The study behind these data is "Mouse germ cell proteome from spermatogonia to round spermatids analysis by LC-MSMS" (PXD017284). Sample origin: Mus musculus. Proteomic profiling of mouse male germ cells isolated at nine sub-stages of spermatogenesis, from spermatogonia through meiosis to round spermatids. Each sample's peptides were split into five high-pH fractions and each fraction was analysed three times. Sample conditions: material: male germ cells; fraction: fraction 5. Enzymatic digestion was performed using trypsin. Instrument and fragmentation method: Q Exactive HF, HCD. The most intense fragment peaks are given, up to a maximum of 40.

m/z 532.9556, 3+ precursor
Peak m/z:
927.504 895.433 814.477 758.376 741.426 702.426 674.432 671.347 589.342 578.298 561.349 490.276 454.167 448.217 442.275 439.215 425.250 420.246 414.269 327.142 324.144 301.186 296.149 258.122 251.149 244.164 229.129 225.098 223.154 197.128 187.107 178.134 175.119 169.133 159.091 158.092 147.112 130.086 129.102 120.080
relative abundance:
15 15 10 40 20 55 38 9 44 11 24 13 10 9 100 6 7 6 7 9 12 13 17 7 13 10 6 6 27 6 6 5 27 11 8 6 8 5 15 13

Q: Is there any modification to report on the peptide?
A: Negative.

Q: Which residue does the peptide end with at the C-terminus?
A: Arginine, i.e. R.

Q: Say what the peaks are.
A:
m/z 120.08: b(2)-NH3^2
m/z 158.09: y(1)-NH3
m/z 169.13: internal PV-CO
m/z 175.12: y(1)
m/z 187.11: internal SV
m/z 197.13: internal PV
m/z 223.15: internal IH-CO
m/z 225.10: internal HS
m/z 229.13: y(2)-NH3
m/z 251.15: internal IH
m/z 420.25: b(7)^2
m/z 425.25: y(4)-NH3
m/z 439.22: y(8)-H2O^2
m/z 442.28: y(4)
m/z 448.22: y(8)^2
m/z 454.17: internal HSND
m/z 490.28: b(4)
m/z 561.35: a(5)
m/z 578.30: b(10)^2
m/z 589.34: b(5)
m/z 671.35: y(6)
m/z 674.43: a(6)
m/z 702.43: b(6)
m/z 758.38: y(7)
m/z 895.43: y(8)

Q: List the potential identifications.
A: RVFSVIHSNDPVAR
Confidence: 99%

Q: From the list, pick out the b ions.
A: b4, b5, b6, b7 and b10.

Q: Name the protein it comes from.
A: Integrator complex subunit 7 (Ints7, Q7TQK1), residues 106 to 119.

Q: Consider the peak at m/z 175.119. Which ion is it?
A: The ion y(1) accounts for m/z 175.119: the last residue (R), charge 1+.